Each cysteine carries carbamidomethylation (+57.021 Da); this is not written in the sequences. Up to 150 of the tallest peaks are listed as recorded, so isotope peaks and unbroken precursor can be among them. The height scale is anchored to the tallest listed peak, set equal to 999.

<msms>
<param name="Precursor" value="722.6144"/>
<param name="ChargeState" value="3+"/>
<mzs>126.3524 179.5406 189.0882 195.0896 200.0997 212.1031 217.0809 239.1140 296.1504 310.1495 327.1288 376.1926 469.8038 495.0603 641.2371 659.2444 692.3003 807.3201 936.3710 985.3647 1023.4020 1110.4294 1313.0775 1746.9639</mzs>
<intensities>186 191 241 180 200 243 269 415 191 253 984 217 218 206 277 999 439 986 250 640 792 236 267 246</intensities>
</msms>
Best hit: THAM[+15.9949]DSPNDASSEDSNDSNR
Probability correct: 99%
PTMs: oxidation on M4
Chemical formula: C80H124N28O41S
Precursor mass error: +0.7 ppm
Bond coverage: 10 of 19
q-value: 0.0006
Order taken from the database: T1-H2, M4-S6, P7-D9, S15-D17, S18-R20
Fragment assignments: 189.0882 = int. SE-CO; 212.1031 = int. PN; 217.0809 = int. SE; 239.1140 = b2; 310.1495 = b3; 327.1288 = int. PND; 376.1926 = y3; 641.2371 = b6-H2O; 659.2444 = b6; 692.3003 = y6; 807.3201 = y7; 936.3710 = y8; 985.3647 = b9; 1023.4020 = y9; 1110.4294 = y10

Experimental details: Species in the dataset: Spodoptera frugiperda and Trichoplusia ni. Recorded for this sample: strain: Sf21; material: cells; extract: tryptic peptides, high pH reversed-phase prefractionated; method: MaxQuant Andromeda peak list, HCD FTMS. Cleaved with trypsin. Peaks come from MaxQuant's processed lists, in which most multiply charged fragments are given as 1+.